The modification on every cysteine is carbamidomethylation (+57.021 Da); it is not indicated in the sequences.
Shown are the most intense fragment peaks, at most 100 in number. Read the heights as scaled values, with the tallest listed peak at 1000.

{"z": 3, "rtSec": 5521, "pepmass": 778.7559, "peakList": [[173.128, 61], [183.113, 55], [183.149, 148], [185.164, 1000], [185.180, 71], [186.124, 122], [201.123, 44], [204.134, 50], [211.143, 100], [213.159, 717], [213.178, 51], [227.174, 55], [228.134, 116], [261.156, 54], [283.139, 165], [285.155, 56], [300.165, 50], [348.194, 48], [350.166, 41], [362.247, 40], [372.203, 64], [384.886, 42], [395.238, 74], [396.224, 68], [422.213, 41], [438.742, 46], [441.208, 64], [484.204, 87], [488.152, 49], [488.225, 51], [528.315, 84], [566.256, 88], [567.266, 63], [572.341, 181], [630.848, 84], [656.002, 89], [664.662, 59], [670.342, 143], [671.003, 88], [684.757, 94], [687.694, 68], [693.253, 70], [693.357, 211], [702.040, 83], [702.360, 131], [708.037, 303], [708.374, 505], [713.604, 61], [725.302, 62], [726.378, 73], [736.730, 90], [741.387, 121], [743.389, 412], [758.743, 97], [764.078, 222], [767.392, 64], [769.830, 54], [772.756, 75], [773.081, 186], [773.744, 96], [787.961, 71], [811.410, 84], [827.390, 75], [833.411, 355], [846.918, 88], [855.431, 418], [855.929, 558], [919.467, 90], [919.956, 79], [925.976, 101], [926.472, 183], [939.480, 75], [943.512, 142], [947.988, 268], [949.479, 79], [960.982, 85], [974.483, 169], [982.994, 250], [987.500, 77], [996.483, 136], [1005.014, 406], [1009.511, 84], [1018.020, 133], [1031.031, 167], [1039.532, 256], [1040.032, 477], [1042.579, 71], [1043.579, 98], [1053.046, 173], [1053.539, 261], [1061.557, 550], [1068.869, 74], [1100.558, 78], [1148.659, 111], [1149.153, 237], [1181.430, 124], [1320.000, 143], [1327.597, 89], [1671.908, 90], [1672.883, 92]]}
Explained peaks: 572.341: y5; 725.302: y6; 441.208: y7 2+; 855.431: y14 2+; 919.467: y15 2+; 947.988: y16 2+; 1005.014: y17 2+; 670.342: y17 3+; 1061.557: y18 2+; 708.037: y18 3+; 213.159: b2; 846.918: y14-NH3 2+; 939.480: y16-NH3 2+; 996.483: y17-NH3 2+; 1053.046: y18-NH3 2+; 185.164: a2; 772.756: p-H2O 3+; 773.081: p-NH3 3+; 285.155: internal-ING; 300.165: internal-NGK; 708.374: y18 3+ iso1; 855.929: y14 2+ iso1; 1053.539: y18-NH3 2+ iso1
Ranked matches:
- LVINGKPITIFQERDPTNIK with a calcium ion in place of two protons (+37.947 Da); the site is not settled, uncertain, 40%
Neutral mass: 2333.246 Da

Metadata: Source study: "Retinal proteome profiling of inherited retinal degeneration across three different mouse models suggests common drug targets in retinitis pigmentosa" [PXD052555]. Organism of origin: Mus musculus. Sample details: material: retina; genotype: wild type; health: healthy; time: postnatal day 38; setting: dark rearing to postnatal day 28, then cyclic light rearing for 9 days; sex: male. Proteolytic enzyme: trypsin. Instrument: Q Exactive; fragmentation: HCD.